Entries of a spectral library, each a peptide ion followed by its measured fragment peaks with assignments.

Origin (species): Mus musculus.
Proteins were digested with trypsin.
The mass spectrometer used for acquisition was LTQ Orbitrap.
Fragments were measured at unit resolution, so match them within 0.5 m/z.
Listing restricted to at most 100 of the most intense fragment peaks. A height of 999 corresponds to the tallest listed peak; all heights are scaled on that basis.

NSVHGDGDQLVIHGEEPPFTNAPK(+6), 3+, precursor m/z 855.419
Ion at 438.30, int. 122 b4 / Ion at 482.27, int. 65 / Ion at 536.47, int. 63 y5 / Ion at 553.27, int. 53 / Ion at 610.41, int. 87 b6
Ion at 665.31, int. 378 y12 2+ / Ion at 666.18, int. 217 / Ion at 678.29, int. 70 / Ion at 687.12, int. 345 b13 2+ / Ion at 694.73, int. 156
Ion at 706.52, int. 70 / Ion at 715.48, int. 136 b14 2+ / Ion at 722.03, int. 134 y13 2+ / Ion at 749.75, int. 103 / Ion at 755.27, int. 599
Ion at 756.02, int. 826 / Ion at 765.40, int. 99 / Ion at 770.82, int. 57 / Ion at 771.60, int. 108 y14 2+ / Ion at 772.72, int. 59
Ion at 776.91, int. 111 / Ion at 780.15, int. 313 b15 2+ or y7 / Ion at 781.02, int. 100 / Ion at 782.39, int. 166 b8 / Ion at 783.35, int. 149
Ion at 788.72, int. 349 y22 3+ / Ion at 789.48, int. 56 / Ion at 792.99, int. 56 / Ion at 805.85, int. 53 / Ion at 810.23, int. 80
Ion at 811.15, int. 107 / Ion at 812.40, int. 552 / Ion at 813.45, int. 91 / Ion at 817.88, int. 94 / Ion at 819.30, int. 118
Ion at 821.20, int. 56 / Ion at 822.28, int. 58 / Ion at 824.71, int. 82 / Ion at 827.37, int. 57 / Ion at 828.39, int. 78
Ion at 830.73, int. 98 / Ion at 831.77, int. 96 / Ion at 835.75, int. 305 / Ion at 836.77, int. 381 / Ion at 837.67, int. 369
Ion at 838.55, int. 344 / Ion at 839.52, int. 70 / Ion at 840.61, int. 95 / Ion at 841.68, int. 622 / Ion at 843.81, int. 419
Ion at 844.52, int. 848 b16 2+ / Ion at 845.15, int. 590 / Ion at 846.13, int. 92 / Ion at 877.43, int. 999 y8 / Ion at 878.49, int. 350 y8 13C
Ion at 883.58, int. 252 / Ion at 889.75, int. 52 / Ion at 891.19, int. 61 / Ion at 892.26, int. 157 y16 2+ or b9-H2O / Ion at 892.92, int. 60 b17 2+
Ion at 935.48, int. 127 / Ion at 978.30, int. 340 y18 2+ / Ion at 979.11, int. 53 / Ion at 988.65, int. 71 / Ion at 1006.54, int. 189 y9
Ion at 1007.58, int. 130 y9 13C / Ion at 1008.32, int. 62 / Ion at 1015.10, int. 63 b19 2+ / Ion at 1023.42, int. 122 b10 / Ion at 1035.80, int. 154 y19 2+
Ion at 1055.20, int. 84 / Ion at 1056.20, int. 65 / Ion at 1057.30, int. 72 / Ion at 1062.66, int. 74 / Ion at 1064.00, int. 616 y20 2+
Ion at 1064.92, int. 941 / Ion at 1105.50, int. 79 b11-NH3 / Ion at 1122.48, int. 295 b11 or b21 2+ / Ion at 1123.62, int. 302 / Ion at 1124.62, int. 123
Ion at 1131.21, int. 67 / Ion at 1132.50, int. 669 y21 2+ / Ion at 1133.26, int. 671 / Ion at 1135.67, int. 123 y10 / Ion at 1136.64, int. 95 y10 13C
Ion at 1149.48, int. 192 / Ion at 1158.45, int. 342 b22 2+ / Ion at 1182.11, int. 63 y22 2+ / Ion at 1191.60, int. 69 / Ion at 1192.61, int. 537 y11
Ion at 1193.57, int. 368 y11 13C / Ion at 1194.71, int. 73 / Ion at 1218.60, int. 82 / Ion at 1235.45, int. 294 b12 / Ion at 1236.57, int. 217 b12 13C
Ion at 1250.66, int. 93 / Ion at 1329.63, int. 249 y12 / Ion at 1330.61, int. 122 y12 13C / Ion at 1442.62, int. 120 y13 / Ion at 1443.73, int. 56 y13 13C
Confidence in the match: very strong

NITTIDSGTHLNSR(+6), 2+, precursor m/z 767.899
Ion at 228.17, int. 32 b2 / Ion at 268.26, int. 27 y2 / Ion at 311.35, int. 30 b3-H2O / Ion at 329.17, int. 33 b3 / Ion at 382.28, int. 124 y3
Ion at 410.35, int. 34 / Ion at 412.16, int. 98 b4-H2O / Ion at 431.21, int. 50 / Ion at 439.36, int. 39 / Ion at 495.43, int. 136 y4
Ion at 496.76, int. 53 / Ion at 507.28, int. 61 / Ion at 508.36, int. 52 / Ion at 523.50, int. 42 / Ion at 524.61, int. 48
Ion at 525.34, int. 102 b5-H2O / Ion at 543.35, int. 27 b5 / Ion at 553.46, int. 50 / Ion at 573.29, int. 47 / Ion at 581.64, int. 34
Ion at 582.58, int. 47 / Ion at 595.19, int. 43 / Ion at 603.84, int. 126 y11 2+ / Ion at 608.40, int. 29 / Ion at 609.49, int. 34
Ion at 623.47, int. 45 / Ion at 632.39, int. 240 y5 / Ion at 636.37, int. 109 / Ion at 640.54, int. 27 / Ion at 645.40, int. 142 y12-H2O 2+
Ion at 652.21, int. 36 / Ion at 653.83, int. 123 / Ion at 654.48, int. 834 y12 2+ / Ion at 657.24, int. 61 / Ion at 658.30, int. 96 b6
Ion at 665.45, int. 27 / Ion at 666.23, int. 102 / Ion at 675.21, int. 35 / Ion at 694.22, int. 27 / Ion at 695.32, int. 77
Ion at 701.06, int. 31 / Ion at 706.78, int. 31 / Ion at 709.48, int. 27 / Ion at 710.32, int. 45 / Ion at 711.11, int. 65
Ion at 715.97, int. 59 / Ion at 722.50, int. 34 / Ion at 723.54, int. 84 / Ion at 724.49, int. 87 / Ion at 725.48, int. 56
Ion at 728.13, int. 41 / Ion at 731.20, int. 70 / Ion at 732.35, int. 39 / Ion at 733.47, int. 118 y6 / Ion at 736.98, int. 94
Ion at 741.39, int. 91 / Ion at 745.27, int. 74 / Ion at 746.15, int. 80 / Ion at 748.98, int. 115 / Ion at 749.87, int. 354
Ion at 750.64, int. 153 / Ion at 751.76, int. 27 / Ion at 756.71, int. 25 / Ion at 758.14, int. 999 / Ion at 759.17, int. 843
Ion at 790.43, int. 286 y7 / Ion at 791.37, int. 32 y7 13C / Ion at 792.49, int. 27 / Ion at 809.45, int. 36 / Ion at 823.59, int. 34
Ion at 859.47, int. 63 y8-H2O / Ion at 876.40, int. 35 / Ion at 877.58, int. 675 y8 / Ion at 878.73, int. 54 y8 13C / Ion at 923.53, int. 37
Ion at 924.61, int. 60 / Ion at 925.56, int. 52 / Ion at 949.37, int. 65 / Ion at 950.60, int. 27 / Ion at 974.59, int. 58 y9-H2O
Ion at 992.49, int. 853 y9 / Ion at 993.54, int. 35 y9 13C / Ion at 1010.58, int. 37 / Ion at 1022.47, int. 42 b10-H2O / Ion at 1025.77, int. 72
Ion at 1026.68, int. 61 / Ion at 1040.63, int. 95 b10 / Ion at 1105.73, int. 305 y10 / Ion at 1123.58, int. 28 / Ion at 1135.51, int. 32
Ion at 1153.64, int. 176 b11 / Ion at 1163.93, int. 42 / Ion at 1206.08, int. 33 / Ion at 1206.82, int. 232 y11 / Ion at 1220.81, int. 45
Ion at 1267.75, int. 56 b12 / Ion at 1280.74, int. 25 / Ion at 1307.06, int. 44 / Ion at 1307.79, int. 249 y12 / Ion at 1354.79, int. 28 b13
Confidence in the match: very strong

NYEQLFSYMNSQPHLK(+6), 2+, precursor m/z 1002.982
Ion at 293.12, int. 80 / Ion at 403.37, int. 110 y3 / Ion at 421.47, int. 71 / Ion at 443.81, int. 96 / Ion at 457.30, int. 110
Ion at 482.74, int. 67 / Ion at 499.58, int. 69 / Ion at 500.34, int. 999 y4 / Ion at 501.07, int. 135 / Ion at 535.20, int. 87 b4
Ion at 593.62, int. 95 / Ion at 608.42, int. 61 / Ion at 610.77, int. 78 / Ion at 611.55, int. 140 / Ion at 628.36, int. 120 y5
Ion at 630.37, int. 67 b5-H2O / Ion at 631.47, int. 118 b5-NH3 / Ion at 648.43, int. 316 b5 / Ion at 649.30, int. 164 b5 13C / Ion at 677.50, int. 75
Ion at 681.30, int. 80 / Ion at 682.35, int. 97 / Ion at 691.87, int. 70 / Ion at 714.69, int. 174 / Ion at 715.56, int. 207 y6
Ion at 716.47, int. 70 y6 13C / Ion at 718.51, int. 89 / Ion at 762.31, int. 68 / Ion at 777.44, int. 79 b6-H2O / Ion at 778.46, int. 215 b6-NH3
Ion at 779.31, int. 76 b6-NH3 13C / Ion at 786.16, int. 65 / Ion at 795.50, int. 65 b6 / Ion at 800.15, int. 162 y13 2+ / Ion at 808.97, int. 77
Ion at 821.36, int. 78 / Ion at 822.39, int. 206 / Ion at 829.55, int. 559 y7 / Ion at 834.06, int. 66 / Ion at 845.01, int. 62
Ion at 847.52, int. 101 / Ion at 855.71, int. 137 y14-H2O 2+ / Ion at 861.28, int. 74 / Ion at 863.40, int. 116 / Ion at 864.54, int. 132 b7-H2O or y14 2+
Ion at 865.18, int. 230 / Ion at 882.39, int. 98 b7 / Ion at 913.78, int. 120 / Ion at 927.03, int. 133 b15 2+ / Ion at 931.10, int. 62
Ion at 943.62, int. 98 y8-NH3 / Ion at 948.01, int. 70 / Ion at 959.83, int. 156 / Ion at 960.69, int. 431 y8 / Ion at 961.60, int. 121 y8 13C
Ion at 977.19, int. 142 / Ion at 984.85, int. 125 / Ion at 985.65, int. 622 / Ion at 986.53, int. 317 / Ion at 994.33, int. 232 precursor-H2O 2+
Ion at 1014.64, int. 77 / Ion at 1027.80, int. 117 / Ion at 1028.64, int. 74 / Ion at 1058.44, int. 70 / Ion at 1059.58, int. 97
Ion at 1101.82, int. 78 / Ion at 1106.26, int. 83 / Ion at 1123.65, int. 685 y9 / Ion at 1124.69, int. 125 y9 13C / Ion at 1141.70, int. 73
Ion at 1160.55, int. 99 / Ion at 1175.79, int. 62 / Ion at 1177.61, int. 131 / Ion at 1188.52, int. 66 / Ion at 1193.68, int. 150 y10-NH3
Ion at 1205.78, int. 79 / Ion at 1209.94, int. 261 / Ion at 1210.62, int. 967 y10 / Ion at 1211.81, int. 836 y10 13C / Ion at 1224.65, int. 81
Ion at 1291.07, int. 107 / Ion at 1319.05, int. 67 / Ion at 1324.65, int. 82 / Ion at 1339.87, int. 77 y11-H2O / Ion at 1356.58, int. 72
Ion at 1357.77, int. 743 y11 / Ion at 1358.86, int. 569 y11 13C / Ion at 1377.60, int. 86 b11 / Ion at 1470.87, int. 215 y12 / Ion at 1471.92, int. 103 y12 13C
Ion at 1487.81, int. 121 b12-H2O / Ion at 1488.64, int. 128 b12-NH3 / Ion at 1489.72, int. 200 / Ion at 1505.64, int. 357 b12 / Ion at 1506.76, int. 65 b12 13C
Ion at 1599.68, int. 102 / Ion at 1740.26, int. 66 / Ion at 1741.01, int. 119 / Ion at 1824.84, int. 72 a15 / Ion at 1853.78, int. 152
Confidence in the match: very strong

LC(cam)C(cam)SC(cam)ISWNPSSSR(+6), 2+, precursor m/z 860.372
Ion at 343.26, int. 54 / Ion at 355.23, int. 56 y3 / Ion at 412.24, int. 49 / Ion at 424.25, int. 44 y4-H2O / Ion at 442.33, int. 45 y4
Ion at 443.10, int. 51 / Ion at 458.33, int. 83 / Ion at 481.49, int. 43 / Ion at 485.21, int. 46 / Ion at 497.50, int. 65
Ion at 498.42, int. 35 / Ion at 500.03, int. 43 / Ion at 503.23, int. 32 b4-H2O / Ion at 520.67, int. 35 / Ion at 521.33, int. 61
Ion at 537.69, int. 33 / Ion at 539.35, int. 999 y5 / Ion at 540.49, int. 79 y5 13C / Ion at 552.35, int. 41 / Ion at 571.41, int. 86
Ion at 572.14, int. 42 / Ion at 582.28, int. 43 / Ion at 589.10, int. 50 / Ion at 590.09, int. 62 / Ion at 599.30, int. 121
Ion at 600.40, int. 36 / Ion at 616.93, int. 73 / Ion at 624.31, int. 34 / Ion at 625.49, int. 90 / Ion at 630.31, int. 35
Ion at 634.29, int. 39 / Ion at 653.35, int. 716 y6 / Ion at 654.47, int. 134 y6 13C / Ion at 681.33, int. 46 b5 / Ion at 682.57, int. 83
Ion at 684.66, int. 36 / Ion at 685.66, int. 55 / Ion at 686.43, int. 39 / Ion at 695.49, int. 34 / Ion at 703.46, int. 44
Ion at 707.80, int. 39 / Ion at 724.01, int. 44 / Ion at 729.84, int. 38 / Ion at 731.54, int. 33 / Ion at 738.14, int. 35
Ion at 739.55, int. 40 / Ion at 746.93, int. 40 / Ion at 765.97, int. 60 / Ion at 775.41, int. 254 / Ion at 794.35, int. 202 b6
Ion at 795.41, int. 67 b6 13C / Ion at 796.66, int. 39 / Ion at 804.13, int. 95 y13 2+ / Ion at 806.15, int. 58 / Ion at 814.76, int. 45
Ion at 816.54, int. 99 / Ion at 817.57, int. 62 / Ion at 825.72, int. 37 / Ion at 833.86, int. 48 / Ion at 837.76, int. 35
Ion at 838.78, int. 58 / Ion at 839.49, int. 349 y7 / Ion at 840.32, int. 62 y7 13C / Ion at 841.24, int. 121 / Ion at 842.55, int. 457
Ion at 843.53, int. 179 / Ion at 851.16, int. 65 / Ion at 851.93, int. 98 / Ion at 881.35, int. 71 b7 / Ion at 890.42, int. 63
Ion at 892.03, int. 49 / Ion at 908.49, int. 35 y8-H2O / Ion at 926.49, int. 848 y8 / Ion at 927.53, int. 139 y8 13C / Ion at 938.47, int. 44
Ion at 958.37, int. 109 / Ion at 1039.54, int. 156 y9 / Ion at 1046.55, int. 43 / Ion at 1049.34, int. 57 b8-H2O / Ion at 1067.33, int. 141 b8
Ion at 1068.40, int. 43 b8 13C / Ion at 1072.25, int. 41 / Ion at 1090.55, int. 34 / Ion at 1101.60, int. 36 / Ion at 1146.21, int. 80
Ion at 1163.21, int. 48 / Ion at 1164.28, int. 186 / Ion at 1165.36, int. 36 / Ion at 1167.64, int. 60 / Ion at 1168.73, int. 64
Ion at 1181.49, int. 324 b9 / Ion at 1182.59, int. 89 / Ion at 1199.67, int. 104 y10 / Ion at 1223.58, int. 34 / Ion at 1286.50, int. 119 y11
Ion at 1287.40, int. 59 y11 13C / Ion at 1363.72, int. 150 / Ion at 1364.85, int. 87 / Ion at 1446.60, int. 153 y12 / Ion at 1447.57, int. 48 y12 13C
Confidence in the match: very strong

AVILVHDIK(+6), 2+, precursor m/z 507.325
Ion at 171.15, int. 61 b2 / Ion at 200.22, int. 52 / Ion at 239.31, int. 85 / Ion at 245.27, int. 56 / Ion at 248.15, int. 104 y2-H2O
Ion at 266.33, int. 455 y2 / Ion at 284.07, int. 101 b3 / Ion at 312.19, int. 59 / Ion at 318.26, int. 121 / Ion at 361.43, int. 48
Ion at 362.60, int. 52 / Ion at 375.99, int. 51 / Ion at 381.23, int. 70 y3 / Ion at 383.23, int. 102 / Ion at 384.21, int. 97
Ion at 391.51, int. 47 / Ion at 392.38, int. 191 / Ion at 397.29, int. 109 b4 / Ion at 399.22, int. 50 / Ion at 399.87, int. 59
Ion at 404.23, int. 57 / Ion at 417.36, int. 56 / Ion at 422.26, int. 960 y7 2+ / Ion at 422.94, int. 93 / Ion at 426.90, int. 75
Ion at 427.97, int. 49 / Ion at 433.79, int. 65 / Ion at 434.43, int. 161 / Ion at 435.61, int. 419 / Ion at 444.54, int. 54
Ion at 447.87, int. 53 / Ion at 448.92, int. 50 / Ion at 450.01, int. 132 / Ion at 453.51, int. 49 / Ion at 456.10, int. 59
Ion at 458.71, int. 202 / Ion at 459.60, int. 66 / Ion at 462.02, int. 154 / Ion at 463.22, int. 205 / Ion at 464.32, int. 285
Ion at 466.70, int. 118 / Ion at 468.08, int. 53 / Ion at 470.11, int. 173 / Ion at 471.25, int. 858 / Ion at 471.87, int. 924 y8 2+
Ion at 475.23, int. 65 / Ion at 476.62, int. 225 / Ion at 477.38, int. 186 / Ion at 478.14, int. 106 / Ion at 479.88, int. 53
Ion at 482.40, int. 279 / Ion at 483.29, int. 317 / Ion at 484.31, int. 255 / Ion at 485.20, int. 135 / Ion at 488.20, int. 461
Ion at 489.23, int. 877 / Ion at 490.23, int. 216 / Ion at 491.99, int. 125 / Ion at 492.76, int. 285 / Ion at 493.66, int. 149
Ion at 494.83, int. 578 / Ion at 496.15, int. 334 b5 / Ion at 497.57, int. 999 / Ion at 498.42, int. 785 / Ion at 499.66, int. 126
Ion at 500.49, int. 58 / Ion at 518.36, int. 93 y4 / Ion at 536.42, int. 59 / Ion at 563.34, int. 54 / Ion at 566.42, int. 55
Ion at 578.25, int. 163 / Ion at 579.31, int. 63 / Ion at 581.69, int. 103 / Ion at 589.30, int. 67 / Ion at 602.13, int. 62
Ion at 602.92, int. 145 / Ion at 616.56, int. 117 / Ion at 617.45, int. 410 y5 / Ion at 618.39, int. 55 y5 13C / Ion at 626.33, int. 69
Ion at 633.51, int. 81 b6 / Ion at 643.77, int. 53 / Ion at 659.27, int. 418 / Ion at 660.06, int. 199 / Ion at 682.35, int. 99
Ion at 724.47, int. 48 / Ion at 729.65, int. 84 / Ion at 730.43, int. 431 y6 / Ion at 731.36, int. 55 y6 13C / Ion at 747.16, int. 47
Ion at 748.37, int. 907 b7 / Ion at 749.35, int. 146 b7 13C / Ion at 766.51, int. 60 / Ion at 783.34, int. 88 / Ion at 784.33, int. 61
Ion at 789.42, int. 48 / Ion at 843.45, int. 553 y7 / Ion at 844.61, int. 55 y7 13C / Ion at 861.43, int. 134 b8 / Ion at 866.42, int. 56
Confidence in the match: very strong

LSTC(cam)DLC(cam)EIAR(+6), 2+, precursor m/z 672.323
Ion at 235.10, int. 14 / Ion at 249.15, int. 16 / Ion at 252.18, int. 82 y2 / Ion at 267.10, int. 30 / Ion at 304.23, int. 14
Ion at 348.18, int. 23 y3-NH3 / Ion at 365.36, int. 72 y3 / Ion at 429.19, int. 21 / Ion at 444.12, int. 19 / Ion at 445.13, int. 16
Ion at 469.12, int. 16 / Ion at 485.40, int. 46 / Ion at 486.37, int. 39 / Ion at 494.45, int. 78 y4 / Ion at 501.12, int. 27
Ion at 502.18, int. 47 / Ion at 505.55, int. 15 / Ion at 521.93, int. 24 / Ion at 527.50, int. 16 / Ion at 528.46, int. 18
Ion at 534.51, int. 15 / Ion at 541.75, int. 122 / Ion at 542.39, int. 30 / Ion at 546.59, int. 39 / Ion at 554.62, int. 135
Ion at 555.49, int. 26 / Ion at 558.99, int. 17 / Ion at 563.34, int. 307 y9-H2O 2+ / Ion at 564.59, int. 16 / Ion at 570.86, int. 19
Ion at 572.32, int. 306 y9 2+ / Ion at 577.20, int. 40 b5 / Ion at 578.49, int. 16 / Ion at 593.68, int. 14 / Ion at 594.83, int. 14
Ion at 598.10, int. 39 / Ion at 599.38, int. 33 / Ion at 600.41, int. 45 / Ion at 608.73, int. 15 / Ion at 615.65, int. 93 y10 2+
Ion at 626.45, int. 35 / Ion at 627.52, int. 23 / Ion at 635.61, int. 29 / Ion at 636.45, int. 19 / Ion at 637.37, int. 40 y5-NH3
Ion at 641.92, int. 21 / Ion at 644.45, int. 20 / Ion at 645.41, int. 15 / Ion at 647.42, int. 18 / Ion at 649.71, int. 20
Ion at 650.48, int. 51 / Ion at 651.42, int. 31 / Ion at 652.08, int. 14 / Ion at 653.65, int. 97 / Ion at 654.32, int. 609 y5
Ion at 655.26, int. 51 y5 13C / Ion at 657.61, int. 29 / Ion at 658.66, int. 26 / Ion at 660.03, int. 18 / Ion at 661.06, int. 21
Ion at 663.24, int. 999 precursor-H2O 2+ / Ion at 664.15, int. 233 / Ion at 688.01, int. 16 / Ion at 758.33, int. 18 / Ion at 761.40, int. 42
Ion at 762.58, int. 31 / Ion at 767.52, int. 98 y6 / Ion at 768.41, int. 16 y6 13C / Ion at 780.16, int. 14 / Ion at 783.06, int. 14
Ion at 798.42, int. 15 / Ion at 815.08, int. 14 / Ion at 832.39, int. 23 b7-H2O / Ion at 833.30, int. 30 / Ion at 850.40, int. 14
Ion at 873.68, int. 21 / Ion at 874.52, int. 20 / Ion at 882.33, int. 175 y7 / Ion at 916.70, int. 15 / Ion at 927.12, int. 19
Ion at 931.27, int. 14 / Ion at 952.09, int. 17 / Ion at 961.36, int. 23 b8-H2O / Ion at 978.99, int. 39 / Ion at 996.43, int. 73
Ion at 1006.32, int. 17 / Ion at 1007.08, int. 15 / Ion at 1032.45, int. 17 / Ion at 1042.49, int. 104 y8 / Ion at 1043.42, int. 20 y8 13C
Ion at 1056.25, int. 17 / Ion at 1074.74, int. 24 / Ion at 1077.36, int. 78 / Ion at 1078.43, int. 34 / Ion at 1092.31, int. 25
Ion at 1109.57, int. 80 / Ion at 1143.52, int. 55 y9 / Ion at 1152.64, int. 22 / Ion at 1153.48, int. 59 / Ion at 1163.15, int. 40
Confidence in the match: very strong